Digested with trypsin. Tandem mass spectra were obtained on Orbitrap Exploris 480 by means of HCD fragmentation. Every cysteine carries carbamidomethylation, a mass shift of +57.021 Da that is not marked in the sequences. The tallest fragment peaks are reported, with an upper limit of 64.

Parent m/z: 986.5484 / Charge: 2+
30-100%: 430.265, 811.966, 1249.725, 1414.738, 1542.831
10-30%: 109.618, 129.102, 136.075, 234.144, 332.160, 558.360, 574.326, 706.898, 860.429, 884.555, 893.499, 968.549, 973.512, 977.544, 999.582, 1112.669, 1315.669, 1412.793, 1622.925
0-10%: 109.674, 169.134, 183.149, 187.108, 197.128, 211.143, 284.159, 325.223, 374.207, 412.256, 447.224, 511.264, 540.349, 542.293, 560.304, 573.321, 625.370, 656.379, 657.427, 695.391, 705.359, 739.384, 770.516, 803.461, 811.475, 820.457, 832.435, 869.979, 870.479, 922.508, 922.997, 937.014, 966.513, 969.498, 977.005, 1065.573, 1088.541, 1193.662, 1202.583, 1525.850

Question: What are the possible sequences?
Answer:
1. VSYPIYHIN[+0.9840]NIVKPVSK (secure, 98%)

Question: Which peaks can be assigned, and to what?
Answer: 430.265 y4; 811.966 y14 2+; 1542.831 b13; 1414.738 b12; 1249.725 y11; 136.075 Y immonium; 558.360 y5; 893.499 y15 2+; 1412.793 y12; 977.544 prec-H2O 2+; 1315.669 b11; 1112.669 y10; 234.144 y2; 999.582 y9; 129.102 y1-H2O; 1622.925 y14; 860.429 b7; 973.512 b8; 706.898 y12 2+; 884.555 y8; 332.160 b3-H2O; 1088.541 b9; 657.427 y6; 1202.583 b10; 937.014 y16 2+; 412.256 y4-H2O; 447.224 b4; 183.149 int PI-CO; 374.207 int YPI; 211.143 int PI; 625.370 y11 2+; 832.435 a7; 284.159 int PVS; 870.479 b15 2+ iso1; 542.293 b5-H2O; 705.359 b6-H2O; 869.979 b15 2+; 325.223 int VKP; 169.134 int PV-CO; 197.128 int PV; 560.304 b5; 511.264 int PIYH; 187.108 b2; 540.349 y5-H2O; 770.516 y7

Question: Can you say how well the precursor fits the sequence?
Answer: Theoretical m/z = 986.5488, thus error = -0.4 ppm.

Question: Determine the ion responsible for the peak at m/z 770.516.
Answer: m/z 770.516 represents y7, namely the last 7 residues (IVKPVSK), charge 1+.